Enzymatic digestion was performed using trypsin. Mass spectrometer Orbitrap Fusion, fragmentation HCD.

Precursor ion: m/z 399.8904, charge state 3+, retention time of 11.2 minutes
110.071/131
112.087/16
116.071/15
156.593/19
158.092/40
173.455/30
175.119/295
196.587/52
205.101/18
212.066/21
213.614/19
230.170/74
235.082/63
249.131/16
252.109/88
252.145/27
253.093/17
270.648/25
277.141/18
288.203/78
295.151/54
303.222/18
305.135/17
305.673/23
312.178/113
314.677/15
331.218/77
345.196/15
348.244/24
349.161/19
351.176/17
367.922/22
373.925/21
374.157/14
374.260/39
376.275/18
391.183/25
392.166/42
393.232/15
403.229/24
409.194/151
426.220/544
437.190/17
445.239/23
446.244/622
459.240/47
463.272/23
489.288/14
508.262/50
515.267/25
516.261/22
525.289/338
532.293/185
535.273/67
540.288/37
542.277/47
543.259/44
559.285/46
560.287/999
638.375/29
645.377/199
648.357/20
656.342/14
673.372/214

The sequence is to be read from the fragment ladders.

The precursor appears at m/z 399.8904 with charge 3+; its neutral mass is 1196.649 Da.

y series, read from the C-terminus, starting from water plus a proton (19.018):
y1 175.119: +156.101 = R
y2 312.178: +137.059 = H
y3 426.220: +114.042 = N
y4 525.289: +99.069 = V
y5 638.375: +113.086 = L/I
Gap between the last y ion and the whole peptide (MH+): 559.28 = a gap, left open

b series read N-terminus first; origin at a proton (1.007):
b1 331.218: +330.211 = T with the terminal +229.16
b2 446.244: +115.026 = D
b3 560.287: +114.043 = N
b4 673.372: +113.085 = L/I

Calculated mass 1196.646 Da; matched peptide (tmt)-TDNLVNHR. Note that the steps do not separate L from I.

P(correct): 0.99
Fragment ions:
- immonium H, 110.071
- immonium R-17, 112.087
- y2(2+), 156.593
- y1-17, 158.092
- y1, 175.119
- y3-17(2+), 205.101
- y3(2+), 213.614
- cleaved tag, 230.170
- int(NH), 252.109
- y2-17, 295.151
- a1, 303.222
- y2, 312.178
- b1, 331.218
- int(VNH), 351.176
- y3-17, 409.194
- y3, 426.220
- b2, 446.244
- y4-17, 508.262
- y4, 525.289
- a3, 532.293
- b3-18, 542.277
- b3-17, 543.259
- b3, 560.287
- y5, 638.375
- a4, 645.377
- b4-17, 656.342
- b4, 673.372